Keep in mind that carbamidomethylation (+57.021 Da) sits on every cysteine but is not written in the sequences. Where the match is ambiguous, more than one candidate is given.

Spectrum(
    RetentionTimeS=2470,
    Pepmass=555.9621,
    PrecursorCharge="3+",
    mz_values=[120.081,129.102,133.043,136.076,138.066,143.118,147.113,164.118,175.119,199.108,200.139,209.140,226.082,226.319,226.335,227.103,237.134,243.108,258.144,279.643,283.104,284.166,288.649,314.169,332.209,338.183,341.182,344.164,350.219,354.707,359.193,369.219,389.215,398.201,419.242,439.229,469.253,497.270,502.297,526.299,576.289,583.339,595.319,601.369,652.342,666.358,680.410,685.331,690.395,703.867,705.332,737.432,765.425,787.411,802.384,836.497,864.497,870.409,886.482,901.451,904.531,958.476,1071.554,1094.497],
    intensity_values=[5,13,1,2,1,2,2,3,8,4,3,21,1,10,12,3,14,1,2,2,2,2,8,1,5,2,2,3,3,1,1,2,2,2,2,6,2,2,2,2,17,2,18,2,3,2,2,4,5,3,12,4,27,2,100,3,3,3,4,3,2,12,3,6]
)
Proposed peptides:
1. HVLSGTLGVPEHTYR - 99%
PTMs: none
Monoisotopic mass: 1664.8635 Da
Precursor mass error: +0.6 ppm
Intensity explained: 73%
Backbone bonds with an ion: 11 of 14
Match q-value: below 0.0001
Species: Rattus norvegicus
Neutral mass: 1664.864 Da
Order taken from the database: H1-V2, S4-T6
Ions assigned: 175.12 = y1, 338.18 = y2, 439.23 = y3, 576.29 = y4, 288.65 = y4²⁺, 705.33 = y5, 802.38 = y6, 901.45 = y7, 958.48 = y8, 1071.55 = y9, 237.13 = b2, 350.22 = b3, 595.32 = b6, 354.71 = b7²⁺, 765.43 = b8, 864.50 = b9, 279.64 = y4-H2O²⁺, 344.16 = y5-H2O²⁺, 332.21 = b3-H2O, 419.24 = b4-H2O, 690.40 = b7-H2O, 209.14 = a2, 737.43 = a8, 836.50 = a9, 199.11 = PE-CO internal, 227.10 = PE internal, 258.14 = LSG internal, 359.19 = LSGT internal, 136.08 = Y immonium
Further peaks fit a co-eluting peptide: VCGDSDKGFVVINQK (3+, m/z 555.95): 147.11 = y1, 389.22 = y3, 502.30 = y4, 601.37 = y5, 904.53 = y8

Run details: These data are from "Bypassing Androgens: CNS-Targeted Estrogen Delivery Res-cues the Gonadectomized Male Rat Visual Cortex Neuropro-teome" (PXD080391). Sample species: Rattus norvegicus. The study asks how androgen deprivation by orchiectomy changes the visual cortex proteome of male Brown Norway rats. It also tests whether brain-targeted estradiol delivery from DHED prodrug eye drops reverses these changes. The discovery comparison is intact (naive) versus orchiectomized rats, n=5 each; a second set compares orchiectomized rats given DHED or vehicle eye drops for 21 days. Recorded for this sample: strain: Brown Norway; material: visual cortex; treatment: orchiectomy. Protease: trypsin. Mass spectrometer: Orbitrap Exploris 480.